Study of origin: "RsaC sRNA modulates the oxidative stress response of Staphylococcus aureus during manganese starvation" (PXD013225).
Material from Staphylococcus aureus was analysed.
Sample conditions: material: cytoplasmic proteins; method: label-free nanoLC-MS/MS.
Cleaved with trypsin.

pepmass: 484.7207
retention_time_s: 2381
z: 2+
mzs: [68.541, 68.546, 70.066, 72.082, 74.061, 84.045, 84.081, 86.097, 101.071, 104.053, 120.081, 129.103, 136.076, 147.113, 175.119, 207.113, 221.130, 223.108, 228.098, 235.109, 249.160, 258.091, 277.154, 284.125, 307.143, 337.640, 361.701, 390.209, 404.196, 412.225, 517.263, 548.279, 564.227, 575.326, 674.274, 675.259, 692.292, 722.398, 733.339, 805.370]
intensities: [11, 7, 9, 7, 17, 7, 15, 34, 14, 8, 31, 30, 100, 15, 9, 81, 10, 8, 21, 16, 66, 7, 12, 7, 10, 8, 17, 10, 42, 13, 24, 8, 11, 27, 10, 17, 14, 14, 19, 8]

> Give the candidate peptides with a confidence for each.
YLQC(+57.02)PC(+57.02)K
Probability: 0.99
Next best: n/a

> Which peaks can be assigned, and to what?
70.066 (imm. P), 84.045 (imm. Q-NH3), 84.081 (imm. K-NH3), 86.097 (imm. L/I), 101.071 (imm. Q), 129.103 (y1-H2O), 136.076 (imm. Y), 147.113 (y1), 249.160 (a2), 258.091 (int C(+57.02)P), 277.154 (b2), 307.143 (y2), 404.196 (y3), 564.227 (y4), 675.259 (y5-NH3), 692.292 (y5), 805.370 (y6)